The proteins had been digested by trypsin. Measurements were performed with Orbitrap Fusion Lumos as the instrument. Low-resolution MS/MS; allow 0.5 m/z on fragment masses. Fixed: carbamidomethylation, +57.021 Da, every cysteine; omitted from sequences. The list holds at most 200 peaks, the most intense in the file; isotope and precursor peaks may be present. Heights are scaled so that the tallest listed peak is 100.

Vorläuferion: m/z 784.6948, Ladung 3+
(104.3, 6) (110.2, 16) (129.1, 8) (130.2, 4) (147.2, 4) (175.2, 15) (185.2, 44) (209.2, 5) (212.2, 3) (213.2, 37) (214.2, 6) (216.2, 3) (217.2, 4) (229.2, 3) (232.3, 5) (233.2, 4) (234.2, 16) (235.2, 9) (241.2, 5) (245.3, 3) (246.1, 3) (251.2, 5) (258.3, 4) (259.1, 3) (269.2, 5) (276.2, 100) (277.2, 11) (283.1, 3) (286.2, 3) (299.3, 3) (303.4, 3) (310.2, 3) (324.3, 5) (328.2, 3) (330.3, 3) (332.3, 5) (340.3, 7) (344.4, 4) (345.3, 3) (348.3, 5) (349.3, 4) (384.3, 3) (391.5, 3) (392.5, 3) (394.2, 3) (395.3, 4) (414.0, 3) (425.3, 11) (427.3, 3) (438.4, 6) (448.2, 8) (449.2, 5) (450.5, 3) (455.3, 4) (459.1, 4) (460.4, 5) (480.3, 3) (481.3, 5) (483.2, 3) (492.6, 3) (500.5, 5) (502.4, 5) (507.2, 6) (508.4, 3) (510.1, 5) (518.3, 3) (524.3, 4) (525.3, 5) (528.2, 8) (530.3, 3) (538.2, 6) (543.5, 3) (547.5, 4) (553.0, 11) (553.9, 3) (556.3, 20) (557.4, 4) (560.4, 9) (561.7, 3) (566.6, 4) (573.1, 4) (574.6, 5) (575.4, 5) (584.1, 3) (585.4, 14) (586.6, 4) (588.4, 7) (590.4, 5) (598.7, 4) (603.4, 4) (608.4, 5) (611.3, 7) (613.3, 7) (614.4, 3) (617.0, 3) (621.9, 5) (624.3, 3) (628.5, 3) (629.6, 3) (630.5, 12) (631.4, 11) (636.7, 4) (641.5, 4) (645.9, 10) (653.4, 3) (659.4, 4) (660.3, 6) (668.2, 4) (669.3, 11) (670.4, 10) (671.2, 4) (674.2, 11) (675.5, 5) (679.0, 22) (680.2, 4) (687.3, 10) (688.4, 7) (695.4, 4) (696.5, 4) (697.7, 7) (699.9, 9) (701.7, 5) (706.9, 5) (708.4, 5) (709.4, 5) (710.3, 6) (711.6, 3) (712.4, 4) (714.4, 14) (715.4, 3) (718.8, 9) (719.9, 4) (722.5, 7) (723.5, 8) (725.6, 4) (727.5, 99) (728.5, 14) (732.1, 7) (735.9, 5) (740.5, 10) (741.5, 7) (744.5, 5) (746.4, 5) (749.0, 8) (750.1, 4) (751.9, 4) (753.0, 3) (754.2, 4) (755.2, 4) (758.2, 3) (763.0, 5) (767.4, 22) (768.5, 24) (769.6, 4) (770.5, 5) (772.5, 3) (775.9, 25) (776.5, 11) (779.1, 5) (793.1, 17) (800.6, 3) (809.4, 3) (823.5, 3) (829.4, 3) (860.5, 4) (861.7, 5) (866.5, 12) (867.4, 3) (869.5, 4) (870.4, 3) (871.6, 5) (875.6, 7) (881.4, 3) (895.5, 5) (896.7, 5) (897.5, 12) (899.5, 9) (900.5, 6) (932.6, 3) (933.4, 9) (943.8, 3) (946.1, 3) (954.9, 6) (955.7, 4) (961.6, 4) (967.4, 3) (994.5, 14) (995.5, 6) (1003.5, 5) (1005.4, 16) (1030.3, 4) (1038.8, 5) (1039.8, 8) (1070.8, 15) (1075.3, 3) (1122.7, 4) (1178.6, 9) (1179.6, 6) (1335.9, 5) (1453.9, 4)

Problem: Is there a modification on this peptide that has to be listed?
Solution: None to report.

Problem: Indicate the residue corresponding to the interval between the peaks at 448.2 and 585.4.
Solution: gap=137.2; residue=histidine (H); residue mass=137.1

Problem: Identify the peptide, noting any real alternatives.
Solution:
* VLMTDAHMPPHQQGSHHGDTR: 99%

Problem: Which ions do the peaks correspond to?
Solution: 175.2 -> y1 | 276.2 -> y2 | 448.2 -> y4 | 585.4 -> y5 | 722.5 -> y6 | 809.4 -> y7 | 866.5 -> y8 | 994.5 -> y9 | 630.5 -> y11^2+ | 679.0 -> y12^2+ | 727.5 -> y13^2+ | 793.1 -> y14^2+ | 1005.4 -> y18^2+ | 1070.8 -> y19^2+ | 714.4 -> y19^3+ | 213.2 -> b2 | 344.4 -> b3 | 560.4 -> b5 | 768.5 -> b7 | 899.5 -> b8 | 553.0 -> y10-H2O^2+ | 185.2 -> a2 | 110.2 -> imm(H) | 586.6 -> y5 isotope | 769.6 -> b7 isotope | 867.4 -> y8 isotope | 900.5 -> b8 isotope | 995.5 -> y9 isotope